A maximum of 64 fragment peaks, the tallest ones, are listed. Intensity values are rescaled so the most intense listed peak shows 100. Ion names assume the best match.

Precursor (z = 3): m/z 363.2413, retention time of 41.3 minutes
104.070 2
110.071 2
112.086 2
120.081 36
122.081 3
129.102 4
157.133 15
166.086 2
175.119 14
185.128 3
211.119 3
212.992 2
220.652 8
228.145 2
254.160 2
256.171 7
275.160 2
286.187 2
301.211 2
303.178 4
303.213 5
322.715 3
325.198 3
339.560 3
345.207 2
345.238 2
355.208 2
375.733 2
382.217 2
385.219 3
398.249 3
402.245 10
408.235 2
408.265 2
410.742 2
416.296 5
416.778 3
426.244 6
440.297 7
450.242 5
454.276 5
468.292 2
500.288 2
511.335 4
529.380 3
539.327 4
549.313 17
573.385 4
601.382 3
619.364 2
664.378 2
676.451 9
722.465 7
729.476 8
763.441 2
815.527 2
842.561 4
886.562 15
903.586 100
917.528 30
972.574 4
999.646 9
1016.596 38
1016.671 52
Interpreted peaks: 903.586 y7+, 1016.671 y8+, 120.081 imm. F, 157.133 a2+, 886.562 y7-NH3+, 175.119 y1+, 676.451 y5+, 999.646 y8-NH3+, 416.296 y3+, 303.213 y2+, 339.560 y8+++, 185.128 b2+, 416.778 y6++, 529.380 y4+, 112.086 imm. R-NH3, 408.265 y6-NH3++, 228.145 internal-AR, 815.527 y6-NH3+, 286.187 y2-NH3+
Call: ALARFLLKR [very strong]
Elemental formula: C51H90N16O10 | Error: -0.5 ppm | Backbone bonds with an ion: 8 of 8 | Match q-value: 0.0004 | Source protein: Phosphatidylinositol 4,5-bisphosphate 3-kinase catalytic subunit gamma isoform (PIK3CG, P48736) | Observed mass: 1086.702 Da
Likely interfering peptide: APRTIFQRV (3+, m/z 363.22): 325.198 b3+, 402.245 y3+, 426.244 b4+, 539.327 b5+, 549.313 y4+, 763.441 y6+, 1016.596 y8+

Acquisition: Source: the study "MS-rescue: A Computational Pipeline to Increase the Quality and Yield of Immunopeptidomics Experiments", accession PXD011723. Material from Homo sapiens was analysed. The peptides under study were measured in the absence of a protease digestion step. What were the spectra measured on? Orbitrap Fusion Lumos.